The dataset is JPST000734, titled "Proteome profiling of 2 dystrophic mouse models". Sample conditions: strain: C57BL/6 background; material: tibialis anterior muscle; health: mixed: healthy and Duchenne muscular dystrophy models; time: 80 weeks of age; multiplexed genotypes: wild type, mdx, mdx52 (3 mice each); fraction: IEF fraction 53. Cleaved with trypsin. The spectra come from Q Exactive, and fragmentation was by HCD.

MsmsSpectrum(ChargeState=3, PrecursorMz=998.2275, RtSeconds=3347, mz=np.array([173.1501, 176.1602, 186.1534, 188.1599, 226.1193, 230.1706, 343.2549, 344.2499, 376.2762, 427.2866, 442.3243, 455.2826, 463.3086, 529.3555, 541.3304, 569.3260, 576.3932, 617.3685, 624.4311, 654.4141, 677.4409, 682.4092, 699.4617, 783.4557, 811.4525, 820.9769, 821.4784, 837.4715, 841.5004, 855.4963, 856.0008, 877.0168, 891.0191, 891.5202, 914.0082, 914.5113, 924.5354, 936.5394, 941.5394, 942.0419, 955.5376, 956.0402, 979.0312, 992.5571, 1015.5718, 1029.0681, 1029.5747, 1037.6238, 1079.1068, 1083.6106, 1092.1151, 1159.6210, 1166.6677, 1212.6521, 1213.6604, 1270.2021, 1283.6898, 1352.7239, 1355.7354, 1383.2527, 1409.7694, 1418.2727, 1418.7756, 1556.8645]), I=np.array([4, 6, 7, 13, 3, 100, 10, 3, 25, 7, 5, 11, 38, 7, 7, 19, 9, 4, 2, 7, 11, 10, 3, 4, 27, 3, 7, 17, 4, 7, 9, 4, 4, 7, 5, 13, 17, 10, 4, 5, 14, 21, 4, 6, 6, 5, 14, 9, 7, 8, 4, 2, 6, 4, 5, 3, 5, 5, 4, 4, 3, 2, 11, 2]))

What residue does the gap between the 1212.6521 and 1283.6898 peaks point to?
Gap 71.0377: alanine (A), residue mass 71.0371.

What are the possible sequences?
(+229.16)-PQNLEILEGEK(+229.16)AEFVC(+57.02)TISK(+229.16) 0.99

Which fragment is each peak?
- 230.1706: tag ion
- 463.3086: y2+
- 811.4525: b5+
- 376.2762: y1+
- 956.0402: b13++ M+1
- 569.3260: b3+
- 924.5354: b6+
- 837.4715: y5+
- 955.5376: b13++
- 455.2826: b2+
- 677.4409: y4+
- 682.4092: b4+
- 936.5394: y6+
- 1037.6238: b7+
- 576.3932: y3+
- 856.0008: b11++ M+1
- 1083.6106: y7+
- 855.4963: b11++
- 427.2866: a2+
- 654.4141: a4+
- 541.3304: a3+
- 891.5202: b12++ M+1
- 1166.6677: b8+
- 992.5571: p-NH3+++
- 1029.0681: b14++
- 1213.6604: y8+ M+1
- 914.0082: y12++
- 1283.6898: y9+
- 1352.7239: b10+
- 783.4557: a5+
- 891.0191: b12++
- 1212.6521: y8+
- 820.9769: y10++

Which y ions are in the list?
y1, y2, y3, y4, y5, y6, y7, y8, y9, y10 and y12.

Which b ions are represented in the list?
b2, b3, b4, b5, b6, b7, b8, b10, b11, b12, b13 and b14.

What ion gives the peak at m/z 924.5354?
m/z 924.5354 corresponds to b6+, i.e. the first 6 residues (PQNLEI), charge 1+.